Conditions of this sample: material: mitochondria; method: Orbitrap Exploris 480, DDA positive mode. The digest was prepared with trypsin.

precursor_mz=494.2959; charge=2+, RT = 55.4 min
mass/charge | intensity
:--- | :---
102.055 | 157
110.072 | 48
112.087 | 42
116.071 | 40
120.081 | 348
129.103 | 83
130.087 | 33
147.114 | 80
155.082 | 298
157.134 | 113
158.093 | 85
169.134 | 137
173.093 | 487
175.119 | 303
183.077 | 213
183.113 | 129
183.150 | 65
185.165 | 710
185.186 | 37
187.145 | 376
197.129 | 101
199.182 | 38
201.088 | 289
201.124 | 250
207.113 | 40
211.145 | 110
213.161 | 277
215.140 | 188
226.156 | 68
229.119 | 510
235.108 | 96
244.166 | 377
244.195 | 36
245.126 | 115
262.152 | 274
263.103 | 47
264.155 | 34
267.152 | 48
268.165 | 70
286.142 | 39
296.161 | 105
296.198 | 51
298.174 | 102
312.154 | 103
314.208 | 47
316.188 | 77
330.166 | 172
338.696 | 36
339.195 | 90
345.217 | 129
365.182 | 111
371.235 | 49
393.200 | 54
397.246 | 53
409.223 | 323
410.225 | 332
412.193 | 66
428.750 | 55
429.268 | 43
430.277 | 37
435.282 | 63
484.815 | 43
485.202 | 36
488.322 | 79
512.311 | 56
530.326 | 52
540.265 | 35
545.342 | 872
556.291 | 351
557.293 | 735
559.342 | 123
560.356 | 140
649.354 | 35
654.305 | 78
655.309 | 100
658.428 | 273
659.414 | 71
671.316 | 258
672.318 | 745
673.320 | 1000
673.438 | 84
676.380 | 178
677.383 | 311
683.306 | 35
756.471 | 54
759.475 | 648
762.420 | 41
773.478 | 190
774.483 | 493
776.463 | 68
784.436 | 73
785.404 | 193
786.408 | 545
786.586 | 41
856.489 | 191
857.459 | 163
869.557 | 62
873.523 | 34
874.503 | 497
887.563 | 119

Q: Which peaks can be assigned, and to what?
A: y1 +R = 175.119, y4 +SLL = 488.322, y5 +G = 545.342, y6 +L = 658.428, y7 +T = 759.475, y8 +D = 874.503, b2 +ID = 229.119, b3 +T = 330.166, y1-17 = 158.093, y7-18^2 = 371.235, y8-18 = 856.489, y8-18^2 = 428.750, b3-18 = 312.154, a2 = 201.124, SLL-18 internal = 296.198, SLL internal = 314.208, R-17 immonium = 112.087

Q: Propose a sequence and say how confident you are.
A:
1. IDTLGSLLR (very high, 99%)

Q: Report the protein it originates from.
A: Protein disulfide-isomerase MPD1 (MPD1, Q12404), residues 163 to 171.

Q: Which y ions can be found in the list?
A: y1, y4, y5, y6, y7 and y8.